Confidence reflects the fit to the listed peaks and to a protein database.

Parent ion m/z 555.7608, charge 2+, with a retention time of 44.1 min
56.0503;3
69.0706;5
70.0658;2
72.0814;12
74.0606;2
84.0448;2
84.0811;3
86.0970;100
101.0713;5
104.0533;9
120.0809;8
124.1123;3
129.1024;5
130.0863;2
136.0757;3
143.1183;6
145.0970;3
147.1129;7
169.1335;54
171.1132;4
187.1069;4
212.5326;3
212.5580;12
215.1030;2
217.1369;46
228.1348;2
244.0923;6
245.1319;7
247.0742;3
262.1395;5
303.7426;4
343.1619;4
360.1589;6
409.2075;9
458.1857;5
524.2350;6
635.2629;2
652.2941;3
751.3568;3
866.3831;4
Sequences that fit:
1) IMDVQDFDK | 99%
Chemical formula: C48H75N11O17S | Calculated monoisotopic mass: 1109.5063 Da | Mass error: +0.7 ppm | Explained intensity: 72% | Bond coverage: 7 of 8 | Observed mass: 1109.507 Da
Annotation:
72.08	imm(V)
84.04	imm(Q-NH3)
84.08	imm(K-NH3)
86.10	imm(L/I)
101.07	imm(Q)
104.05	imm(M)
120.08	imm(F)
129.10	y1-H2O
130.09	y1-NH3
147.11	y1
187.11	internal DV-CO
215.10	internal DV
217.14	a2
228.13	internal VQ
244.09	internal QD
245.13	b2
247.07	internal MD
262.14	y2
343.16	internal DVQ
360.16	b3
409.21	y3
458.19	internal DVQD
524.24	y4
635.26	y5-NH3
652.29	y5
751.36	y6
866.38	y7

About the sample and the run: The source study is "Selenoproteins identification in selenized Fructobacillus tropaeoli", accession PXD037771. The biological material was derived from Fructobacillus tropaeoli. The sample: strain: CRL 2034; material: cell-free extract; medium: MRSf; time: 24 h growth; extract: size-exclusion chromatography selenium peak fraction, trypsin digest. Proteolytic enzyme: trypsin. Spectra were acquired by HCD fragmentation; the instrument was Q Exactive HF.